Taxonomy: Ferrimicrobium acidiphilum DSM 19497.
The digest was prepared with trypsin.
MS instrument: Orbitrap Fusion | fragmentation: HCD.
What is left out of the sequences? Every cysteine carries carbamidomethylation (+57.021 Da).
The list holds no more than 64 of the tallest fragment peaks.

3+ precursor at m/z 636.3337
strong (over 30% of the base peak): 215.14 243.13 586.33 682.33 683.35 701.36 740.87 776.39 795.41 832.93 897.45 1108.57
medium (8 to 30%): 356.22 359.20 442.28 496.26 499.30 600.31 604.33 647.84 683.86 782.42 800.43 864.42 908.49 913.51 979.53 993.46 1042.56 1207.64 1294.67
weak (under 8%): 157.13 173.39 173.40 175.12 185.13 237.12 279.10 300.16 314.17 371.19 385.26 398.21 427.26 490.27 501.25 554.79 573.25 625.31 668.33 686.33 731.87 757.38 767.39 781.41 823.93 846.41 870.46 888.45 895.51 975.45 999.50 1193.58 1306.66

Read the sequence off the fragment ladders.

For precursor m/z 636.3337 and charge 3+: neutral mass 1905.979 Da.

y ladder as read from the C-terminus, with water plus a proton (19.018) as the base:
y1 175.12: +156.10 = R
y3 359.20: +184.08 = tentatively P + S, order unknown
y4 496.26: +137.06 = H
y5 625.31: +129.05 = E
y6 682.33: +57.02 = G
y7 795.41: +113.08 = L/I
y8 908.49: +113.08 = L/I
y9 979.53: +71.04 = A
y10 1108.57: +129.04 = E
y11 1207.64: +99.07 = V
y12 1294.67: +87.03 = S
Whole peptide (MH+) minus the last y ion: 612.32 = residues left unassigned

With a proton (1.007) as the starting point, the b ladder from the N-terminus reads:
b2 243.13: +242.12 = tentatively E + L/I, or K + N, order unknown
b3 356.22: +113.09 = L/I
b4 427.26: +71.04 = A
b ion 999.50: +572.24 = residues left unassigned

Joining the ladders at b 427.26 and y 1294.67: 186.06 = tentatively W, or A + D, or E + G, order unknown

Together the steps give {242.12}LA{186.06}SVEALLGEH{184.08}R, with each open stretch written as its mass. L = Leu or Ile.

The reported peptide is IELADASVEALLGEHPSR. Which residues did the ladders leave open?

IE weighs 242.127, for the gap of 242.12.
DA weighs 186.064, for the gap of 186.06.
PS weighs 184.085, for the gap of 184.08.
Peptide mass: 1905.980 Da (calculated).

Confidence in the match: 0.99
Peak identities: 832.93 is y16^2; 243.13 is b2; 776.39 is y15^2; 682.33 is y6; 740.87 is y14^2; 215.14 is a2; 795.41 is y7; 1108.57 is y10; 897.45 is y17^2; 979.53 is y9; 359.20 is y3; 496.26 is y4; 908.49 is y8; 647.84 is y12^2; 356.22 is b3; 1294.67 is y12; 1207.64 is y11; 604.33 is y11^2; 300.16 is int. LAD; 888.45 is y17-18^2; 554.79 is y10^2; 625.31 is y5; 823.93 is y16-18^2; 490.27 is y9^2; 999.50 is b10; 398.21 is y7^2; 427.26 is b4; 767.39 is y15-18^2; 185.13 is int. LA; 175.12 is y1; 314.17 is int. ELA; 731.87 is y14-18^2; 781.41 is b8-18; 157.13 is int. LA-28; 371.19 is int. LADA
Likely interfering peptide: TYVHVTVLEYDSGGPLR, 3+, precursor 635.99. Ions: 385.26 is y3; 442.28 is y4; 499.30 is y5; 501.25 is b4; 586.33 is y6; 600.31 is b5; 701.36 is b6; 800.43 is b7; 864.42 is y8; 913.51 is b8; 993.46 is y9; 1042.56 is b9; 1306.66 is y12